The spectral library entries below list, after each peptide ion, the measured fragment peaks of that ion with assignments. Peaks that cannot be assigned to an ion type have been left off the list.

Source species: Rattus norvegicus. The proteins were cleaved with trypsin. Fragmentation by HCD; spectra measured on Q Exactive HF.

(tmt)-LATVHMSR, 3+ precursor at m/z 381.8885
104.053:4 (M immonium)
110.072:100 (H immonium)
112.087:9 (R-NH3 immonium)
157.108:3 (y1-H2O)
158.093:16 (y1-NH3)
175.119:46 (y1)
230.170:19 (whole tag)
245.126:3 (y2-NH3)
262.152:14 (y2)
265.629:36 (y4²⁺)
269.106:3 (int HM)
315.259:3 (a1)
343.255:15 (b1)
375.183:4 (y3-H2O)
386.300:4 (a2)
393.191:48 (y3)
414.292:21 (b2)
487.346:7 (a3)
497.326:11 (b3-H2O)
513.225:3 (y4-NH3)
515.341:51 (b3)
530.252:32 (y4)
596.395:6 (b4-H2O)
614.407:20 (b4)
801.398:3 (y7)
Confidence in the match: 99%